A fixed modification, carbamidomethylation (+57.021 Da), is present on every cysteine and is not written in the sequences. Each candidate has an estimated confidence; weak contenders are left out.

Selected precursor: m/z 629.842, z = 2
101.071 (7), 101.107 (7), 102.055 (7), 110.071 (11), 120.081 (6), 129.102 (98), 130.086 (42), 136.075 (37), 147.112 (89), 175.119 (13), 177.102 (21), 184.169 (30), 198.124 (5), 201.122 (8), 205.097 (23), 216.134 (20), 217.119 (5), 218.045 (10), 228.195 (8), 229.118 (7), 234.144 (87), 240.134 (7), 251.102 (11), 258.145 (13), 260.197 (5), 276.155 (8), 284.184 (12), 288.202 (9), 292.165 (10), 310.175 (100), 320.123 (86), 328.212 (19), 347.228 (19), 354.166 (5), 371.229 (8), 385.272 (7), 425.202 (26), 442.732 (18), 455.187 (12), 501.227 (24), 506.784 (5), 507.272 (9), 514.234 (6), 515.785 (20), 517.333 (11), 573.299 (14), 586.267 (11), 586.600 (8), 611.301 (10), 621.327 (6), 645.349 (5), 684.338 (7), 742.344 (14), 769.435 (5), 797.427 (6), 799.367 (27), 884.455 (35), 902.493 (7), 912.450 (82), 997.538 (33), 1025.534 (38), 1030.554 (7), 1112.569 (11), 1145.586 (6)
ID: IDQNRDGIISK
Reliability: 0.99
Other contenders: none
Formula: C52H91N17O19 | Monoisotopic mass: 1257.6677 Da | Intensity explained: 55% | Measured neutral mass: 1257.669 Da | Specificity: one end was not made by the enzyme | Order taken from the database: Q3-D6
Fragment assignments: 147.112 is y1; 234.144 is y2; 347.228 is y3; 517.333 is y5; 1030.554 is y9; 515.785 is y9^2+; 1145.586 is y10; 573.299 is y10^2+; 229.118 is b2; 742.344 is b6; 799.367 is b7; 912.450 is b8; 1025.534 is b9; 1112.569 is b10; 129.102 is y1-H2O; 130.086 is y1-NH3; 216.134 is y2-H2O; 217.119 is y2-NH3; 506.784 is y9-H2O^2+; 507.272 is y9-NH3^2+; 201.122 is a2; 884.455 is a8; 997.538 is a9; 621.327 is prec-NH3^2+; 371.229 is internal GIIS; 514.234 is internal DQNR; 101.071 is imm(Q); 101.107 is imm(K)

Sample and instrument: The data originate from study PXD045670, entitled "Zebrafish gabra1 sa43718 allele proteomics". Organism: Danio rerio. Experimental condition: material: whole brain homogenate. Enzyme: trypsin. Tandem mass spectra were obtained on Q Exactive.